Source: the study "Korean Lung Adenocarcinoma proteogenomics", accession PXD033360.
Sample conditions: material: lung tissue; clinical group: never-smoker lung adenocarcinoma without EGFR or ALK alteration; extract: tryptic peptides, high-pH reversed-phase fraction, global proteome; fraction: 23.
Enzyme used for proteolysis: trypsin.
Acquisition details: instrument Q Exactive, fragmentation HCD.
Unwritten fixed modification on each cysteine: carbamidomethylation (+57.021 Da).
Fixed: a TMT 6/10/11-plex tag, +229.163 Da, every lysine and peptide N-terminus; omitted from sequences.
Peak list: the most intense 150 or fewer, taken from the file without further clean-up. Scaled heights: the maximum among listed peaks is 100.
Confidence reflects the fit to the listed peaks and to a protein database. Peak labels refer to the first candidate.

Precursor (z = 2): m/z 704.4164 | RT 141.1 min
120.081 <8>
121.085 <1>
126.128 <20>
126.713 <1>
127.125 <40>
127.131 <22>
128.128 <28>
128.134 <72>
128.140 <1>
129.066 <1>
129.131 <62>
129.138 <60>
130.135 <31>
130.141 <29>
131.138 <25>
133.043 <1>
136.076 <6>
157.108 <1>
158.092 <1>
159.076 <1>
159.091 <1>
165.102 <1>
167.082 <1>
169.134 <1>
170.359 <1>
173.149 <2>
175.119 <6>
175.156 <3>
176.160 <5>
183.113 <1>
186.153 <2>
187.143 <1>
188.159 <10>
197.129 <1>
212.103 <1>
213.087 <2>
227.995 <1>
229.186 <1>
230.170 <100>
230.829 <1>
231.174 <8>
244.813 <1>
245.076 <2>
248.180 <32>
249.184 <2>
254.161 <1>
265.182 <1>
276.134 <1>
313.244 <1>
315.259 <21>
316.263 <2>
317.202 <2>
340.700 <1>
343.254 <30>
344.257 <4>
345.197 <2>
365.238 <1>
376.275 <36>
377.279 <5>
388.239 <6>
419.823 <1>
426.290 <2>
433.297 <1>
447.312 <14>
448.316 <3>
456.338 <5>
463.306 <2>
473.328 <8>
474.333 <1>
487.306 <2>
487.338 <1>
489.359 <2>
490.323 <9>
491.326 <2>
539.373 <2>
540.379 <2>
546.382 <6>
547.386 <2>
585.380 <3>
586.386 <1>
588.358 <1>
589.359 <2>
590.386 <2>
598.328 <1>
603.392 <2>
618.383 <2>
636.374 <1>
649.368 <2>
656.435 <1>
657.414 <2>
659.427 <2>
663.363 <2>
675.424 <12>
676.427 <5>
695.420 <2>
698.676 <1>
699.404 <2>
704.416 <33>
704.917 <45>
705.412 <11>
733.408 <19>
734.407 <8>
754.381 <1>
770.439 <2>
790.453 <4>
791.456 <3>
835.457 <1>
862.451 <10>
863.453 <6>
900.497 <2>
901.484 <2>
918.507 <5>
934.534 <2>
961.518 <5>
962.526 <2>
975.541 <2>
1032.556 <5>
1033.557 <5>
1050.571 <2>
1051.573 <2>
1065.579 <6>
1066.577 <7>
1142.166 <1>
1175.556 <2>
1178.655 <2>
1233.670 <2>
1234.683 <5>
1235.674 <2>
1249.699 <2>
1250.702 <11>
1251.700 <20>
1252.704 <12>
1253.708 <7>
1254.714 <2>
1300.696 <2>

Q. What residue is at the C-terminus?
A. Residue: lysine (K).

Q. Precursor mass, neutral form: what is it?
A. Multiplying (m/z − 1.00728) by 2 gives a neutral mass of 1406.818 Da.

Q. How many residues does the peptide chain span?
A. It has 8 residues.

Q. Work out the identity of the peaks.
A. 120.081 is imm(F) | 121.085 is imm(F) M+1 | 126.128 is reporter ion | 127.125 is reporter ion | 127.131 is reporter ion | 128.128 is reporter ion | 128.134 is reporter ion | 128.140 is reporter ion | 129.131 is reporter ion | 129.138 is reporter ion | 130.135 is reporter ion | 130.141 is reporter ion | 131.138 is reporter ion | 230.170 is cleaved tag | 231.174 is cleaved tag M+1 | 315.259 is a(1) | 316.263 is a(1) M+1 | 343.254 is b(1) | 344.257 is b(1) M+1 | 376.275 is y(1) | 377.279 is y(1) M+1 | 447.312 is y(2) | 448.316 is y(2) M+1 | 490.323 is b(2) | 491.326 is b(2) M+1 | 546.382 is y(3) | 547.386 is y(3) M+1 | 590.386 is a(3) | 618.383 is b(3) | 657.414 is y(4)-H2O | 675.424 is y(4) | 676.427 is y(4) M+1 | 704.416 is parent^2 | 704.917 is parent^2 M+1 | 705.412 is a(4) | 733.408 is b(4) | 734.407 is b(4) M+1 | 790.453 is y(5) | 791.456 is y(5) M+1 | 862.451 is b(5) | 863.453 is b(5) M+1 | 900.497 is y(6)-H2O | 901.484 is y(6)-NH3 | 918.507 is y(6) | 961.518 is b(6) | 962.526 is b(6) M+1 | 1032.556 is b(7) | 1033.557 is b(7) M+1 | 1065.579 is y(7) | 1066.577 is y(7) M+1

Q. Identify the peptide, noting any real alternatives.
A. LFQDEVAK (prob. 0.99)

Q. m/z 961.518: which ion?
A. The identity of the m/z 961.518 peak is b(6): the first 6 residues (LFQDEV), charge 1+.

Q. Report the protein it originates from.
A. Plectin (PLEC, Q15149), residues 2656 to 2663.

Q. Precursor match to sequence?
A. Calc. m/z 704.4160, error +0.5 ppm.

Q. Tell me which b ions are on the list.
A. b1, b2, b3, b4, b5, b6 and b7.